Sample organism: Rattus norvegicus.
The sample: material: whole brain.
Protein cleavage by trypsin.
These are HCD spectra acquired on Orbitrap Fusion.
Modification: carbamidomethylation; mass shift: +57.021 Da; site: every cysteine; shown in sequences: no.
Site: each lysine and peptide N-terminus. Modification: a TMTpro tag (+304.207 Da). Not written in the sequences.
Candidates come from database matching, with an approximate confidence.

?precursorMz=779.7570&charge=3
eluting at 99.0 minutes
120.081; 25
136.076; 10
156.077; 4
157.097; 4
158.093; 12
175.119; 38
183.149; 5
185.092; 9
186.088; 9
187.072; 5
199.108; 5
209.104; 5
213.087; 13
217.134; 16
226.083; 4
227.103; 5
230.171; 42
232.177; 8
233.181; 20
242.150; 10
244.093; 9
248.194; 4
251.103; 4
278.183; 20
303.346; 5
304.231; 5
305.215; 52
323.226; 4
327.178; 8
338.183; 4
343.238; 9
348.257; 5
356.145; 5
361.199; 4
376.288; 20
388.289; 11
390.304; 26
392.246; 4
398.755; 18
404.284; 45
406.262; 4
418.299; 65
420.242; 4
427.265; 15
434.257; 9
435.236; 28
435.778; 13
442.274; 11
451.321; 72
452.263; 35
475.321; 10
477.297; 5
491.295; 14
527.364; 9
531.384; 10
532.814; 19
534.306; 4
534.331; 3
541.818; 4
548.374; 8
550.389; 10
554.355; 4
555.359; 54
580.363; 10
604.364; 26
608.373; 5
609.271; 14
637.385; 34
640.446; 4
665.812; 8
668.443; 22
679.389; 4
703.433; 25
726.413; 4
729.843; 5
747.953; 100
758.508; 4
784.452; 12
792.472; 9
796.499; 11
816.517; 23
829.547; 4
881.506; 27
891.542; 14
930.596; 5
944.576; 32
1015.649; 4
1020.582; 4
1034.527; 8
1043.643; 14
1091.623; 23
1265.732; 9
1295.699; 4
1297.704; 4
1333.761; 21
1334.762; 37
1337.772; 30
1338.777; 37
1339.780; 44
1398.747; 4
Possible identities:
* LHLQGQTMQDPFGEK [confident]
Chemical formula: C91[13C]14H167N23[15N]4O30S
Calculated mass: 2336.2444 Da
Precursor mass error: +2.0 ppm
Explained intensity: 33%
Cleavages seen: 12 of 14
Protein's organism: Rattus norvegicus
Observed mass: 2336.249 Da
Peak assignments:
mz,ion
120.081,F immonium
278.183,b2^2
305.215,tag ion
390.304,a1
398.755,b4^2
418.299,b1
427.265,b5^2
451.321,y1
491.295,b6^2
527.364,a2
532.814,b7-H2O^2
541.818,b7^2
555.359,b2
580.363,y2
637.385,y3
640.446,a3
668.443,b3
784.452,y4
796.499,b4
881.506,y5